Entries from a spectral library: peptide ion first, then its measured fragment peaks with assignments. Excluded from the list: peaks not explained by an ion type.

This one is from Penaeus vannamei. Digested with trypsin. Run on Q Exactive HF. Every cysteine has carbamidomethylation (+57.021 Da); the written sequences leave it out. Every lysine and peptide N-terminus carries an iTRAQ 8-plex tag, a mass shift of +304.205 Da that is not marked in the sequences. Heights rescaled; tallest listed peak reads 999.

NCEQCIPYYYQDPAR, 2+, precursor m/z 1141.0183
169.097 29 [int PA]
175.119 212 [y1]
325.198 38 [y3-H2O]
326.181 92 [y3-NH3]
343.208 999 [y3]
419.252 183 [b1]
424.185 30 [int PYY]
551.289 35 [a2]
579.284 47 [b2]
680.330 31 [a3]
708.325 91 [b3]
749.358 45 [y6]
830.335 43 [int PYYYQD]
836.384 87 [b4]
912.417 32 [y7]
968.419 68 [a5]
996.414 158 [b5]
1081.502 54 [a6]
1109.498 126 [b6]
1132.507 44 [p-NH3^2]
1172.536 248 [y9]
1285.625 28 [y10]
1445.648 37 [y11]
P(correct): 99%

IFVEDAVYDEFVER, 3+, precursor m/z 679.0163
102.055 176 [immonium E]
136.076 879 [immonium Y]
175.119 519 [y1]
229.118 121 [int VE]
245.077 281 [int ED]
279.098 171 [int YD]
304.162 146 [y2]
344.146 148 [int VED]
403.231 149 [y3]
418.295 952 [b1]
491.215 125 [int FVED]
550.299 319 [y4]
565.371 877 [b2]
664.433 521 [b3]
793.480 117 [b4]
794.364 537 [y6]
908.502 773 [b5]
957.432 999 [y7]
979.539 600 [b6]
1056.500 199 [y8]
1078.609 126 [b7]
P(correct): 99%